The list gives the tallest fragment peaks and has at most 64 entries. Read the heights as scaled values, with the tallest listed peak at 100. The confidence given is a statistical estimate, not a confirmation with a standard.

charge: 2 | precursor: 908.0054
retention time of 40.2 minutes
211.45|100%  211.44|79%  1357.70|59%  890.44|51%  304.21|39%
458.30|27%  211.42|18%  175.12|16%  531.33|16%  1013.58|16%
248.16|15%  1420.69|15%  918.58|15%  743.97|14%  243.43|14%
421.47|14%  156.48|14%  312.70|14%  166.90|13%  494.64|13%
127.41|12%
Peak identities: 248.16 = y2 | 458.30 = y4 | 1013.58 = b9 | 1357.70 = b12
First choice: FAVRPETLVTNEPLTK (prob. 0.60); else other (prob. 0.40)

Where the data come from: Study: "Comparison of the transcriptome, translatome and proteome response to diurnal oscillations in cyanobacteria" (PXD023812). The sample analysed here came from Synechocystis sp. PCC 6803 substr. GT-I. The sample: strain: PCC 6803 substrain GT-I; material: cells; medium: BG-11; setting: turbidostat photobioreactor, artificial day-night light regime, 7% CO2. Protease: trypsin. Note that the data were acquired on Q Exactive HF with HCD fragmentation.